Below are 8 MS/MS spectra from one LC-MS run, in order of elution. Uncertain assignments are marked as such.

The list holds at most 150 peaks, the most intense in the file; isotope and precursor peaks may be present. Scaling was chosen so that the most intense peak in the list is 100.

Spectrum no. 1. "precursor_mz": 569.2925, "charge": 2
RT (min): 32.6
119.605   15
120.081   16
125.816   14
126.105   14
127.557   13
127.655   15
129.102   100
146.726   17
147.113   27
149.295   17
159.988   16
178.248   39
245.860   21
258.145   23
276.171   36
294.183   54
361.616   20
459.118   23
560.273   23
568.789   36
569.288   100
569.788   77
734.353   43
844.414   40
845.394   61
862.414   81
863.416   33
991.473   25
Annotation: 147.113 = y1, 734.353 = y6, 276.171 = b2, 862.414 = b7, 991.473 = b8, 129.102 = y1-H2O, 258.145 = y2-H2O, 844.414 = b7-H2O, 845.394 = b7-NH3, 120.081 = immonium F, 863.416 = b7 M+1
Sequences that fit:
- FKQLTDEEK (probable)
Mods: none; Taxon: Caenorhabditis elegans

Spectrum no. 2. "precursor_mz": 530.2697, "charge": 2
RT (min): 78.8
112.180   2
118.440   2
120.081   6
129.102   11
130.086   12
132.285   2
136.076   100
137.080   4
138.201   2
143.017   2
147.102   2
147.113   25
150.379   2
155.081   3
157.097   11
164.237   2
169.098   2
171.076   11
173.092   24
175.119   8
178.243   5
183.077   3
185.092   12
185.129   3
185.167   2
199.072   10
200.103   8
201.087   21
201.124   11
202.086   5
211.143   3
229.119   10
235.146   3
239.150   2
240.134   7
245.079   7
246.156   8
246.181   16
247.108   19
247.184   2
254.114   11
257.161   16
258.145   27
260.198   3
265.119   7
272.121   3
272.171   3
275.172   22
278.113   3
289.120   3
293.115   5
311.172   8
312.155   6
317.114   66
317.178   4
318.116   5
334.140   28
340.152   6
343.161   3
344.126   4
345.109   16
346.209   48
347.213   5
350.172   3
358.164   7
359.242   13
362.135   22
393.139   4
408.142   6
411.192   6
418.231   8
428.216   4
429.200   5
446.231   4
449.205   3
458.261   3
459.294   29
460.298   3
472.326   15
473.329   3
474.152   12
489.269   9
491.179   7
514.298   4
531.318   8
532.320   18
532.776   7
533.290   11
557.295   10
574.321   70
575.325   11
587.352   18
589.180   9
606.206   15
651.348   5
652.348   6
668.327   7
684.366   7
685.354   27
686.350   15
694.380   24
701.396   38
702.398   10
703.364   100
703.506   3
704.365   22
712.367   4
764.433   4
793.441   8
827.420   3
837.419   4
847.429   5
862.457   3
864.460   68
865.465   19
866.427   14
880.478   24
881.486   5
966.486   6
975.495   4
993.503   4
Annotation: none
Sequences that fit: unidentified

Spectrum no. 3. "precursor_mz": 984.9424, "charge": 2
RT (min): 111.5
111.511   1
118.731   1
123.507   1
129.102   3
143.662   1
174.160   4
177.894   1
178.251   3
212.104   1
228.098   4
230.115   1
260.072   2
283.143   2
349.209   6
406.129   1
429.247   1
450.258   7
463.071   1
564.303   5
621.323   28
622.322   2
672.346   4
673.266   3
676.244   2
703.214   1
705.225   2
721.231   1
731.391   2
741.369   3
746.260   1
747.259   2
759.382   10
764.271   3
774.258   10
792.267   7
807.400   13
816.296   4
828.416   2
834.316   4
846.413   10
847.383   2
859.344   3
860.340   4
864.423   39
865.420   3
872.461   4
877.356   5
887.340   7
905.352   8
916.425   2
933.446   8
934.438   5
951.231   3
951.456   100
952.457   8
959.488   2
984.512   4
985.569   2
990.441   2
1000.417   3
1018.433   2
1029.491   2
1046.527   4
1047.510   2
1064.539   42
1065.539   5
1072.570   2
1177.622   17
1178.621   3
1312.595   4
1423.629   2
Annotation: none
Sequences that fit: none found

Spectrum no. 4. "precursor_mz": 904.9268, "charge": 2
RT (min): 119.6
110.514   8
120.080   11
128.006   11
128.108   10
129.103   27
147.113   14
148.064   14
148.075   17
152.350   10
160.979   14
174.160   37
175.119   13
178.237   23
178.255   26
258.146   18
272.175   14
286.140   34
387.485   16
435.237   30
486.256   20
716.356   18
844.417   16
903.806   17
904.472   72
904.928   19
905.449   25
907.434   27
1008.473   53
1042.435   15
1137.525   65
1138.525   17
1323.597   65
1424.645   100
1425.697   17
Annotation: none
Sequences that fit: none found

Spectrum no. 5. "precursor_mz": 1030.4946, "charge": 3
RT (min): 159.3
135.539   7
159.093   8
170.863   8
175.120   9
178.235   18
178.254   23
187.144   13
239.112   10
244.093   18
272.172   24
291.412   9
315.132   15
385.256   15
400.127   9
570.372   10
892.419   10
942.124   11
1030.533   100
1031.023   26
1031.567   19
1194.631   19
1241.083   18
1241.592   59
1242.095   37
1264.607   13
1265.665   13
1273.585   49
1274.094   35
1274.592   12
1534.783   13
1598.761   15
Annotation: none
Sequences that fit: unknown

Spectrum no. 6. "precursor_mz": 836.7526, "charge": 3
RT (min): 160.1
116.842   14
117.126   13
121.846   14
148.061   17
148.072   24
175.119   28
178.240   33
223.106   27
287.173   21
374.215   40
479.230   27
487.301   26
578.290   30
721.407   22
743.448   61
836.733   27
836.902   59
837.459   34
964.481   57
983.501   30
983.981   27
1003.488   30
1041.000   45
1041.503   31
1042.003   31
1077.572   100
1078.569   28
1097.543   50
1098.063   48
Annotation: none
Sequences that fit: no confident match

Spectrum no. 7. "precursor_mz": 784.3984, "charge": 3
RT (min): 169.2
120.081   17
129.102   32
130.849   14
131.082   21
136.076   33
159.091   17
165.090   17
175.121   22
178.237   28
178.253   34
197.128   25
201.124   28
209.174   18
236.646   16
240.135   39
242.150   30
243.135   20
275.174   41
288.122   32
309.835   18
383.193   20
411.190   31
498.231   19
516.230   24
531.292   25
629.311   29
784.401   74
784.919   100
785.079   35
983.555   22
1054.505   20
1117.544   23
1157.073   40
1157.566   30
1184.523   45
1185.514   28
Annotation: 275.174 = y2, 1184.523 = y9, 288.122 = b3, 516.230 = b5, 629.311 = b6, 983.555 = b9, 383.193 = b4-H2O, 498.231 = b5-H2O, 131.082 = a2, 784.401 = p^3, 136.076 = immonium Y
Sequences that fit:
- SAELDILQLALNYC[Carbamidomethyl]ETLEKQ (probable)
Mods: carbamidomethylation on C14; Taxon: Caenorhabditis elegans

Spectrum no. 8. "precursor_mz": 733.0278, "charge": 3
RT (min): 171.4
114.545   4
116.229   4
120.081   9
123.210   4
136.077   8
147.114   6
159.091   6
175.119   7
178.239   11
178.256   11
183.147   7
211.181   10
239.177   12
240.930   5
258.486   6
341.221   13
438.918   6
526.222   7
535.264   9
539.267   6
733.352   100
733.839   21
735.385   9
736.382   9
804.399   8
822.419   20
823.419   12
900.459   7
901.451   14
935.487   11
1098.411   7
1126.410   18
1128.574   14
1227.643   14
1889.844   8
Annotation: none
Sequences that fit: none found

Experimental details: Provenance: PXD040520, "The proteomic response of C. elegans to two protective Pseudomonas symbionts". Species sampled: Caenorhabditis elegans. Conditions of this sample: material: whole body; genotype: wild type; treatment: Escherichia coli OP50 (control); time: 12 h post L4 (young adult); medium: peptone-free medium plates. Digestion enzyme: trypsin. Peptides were fragmented with HCD and the spectra were recorded on Orbitrap Fusion Lumos.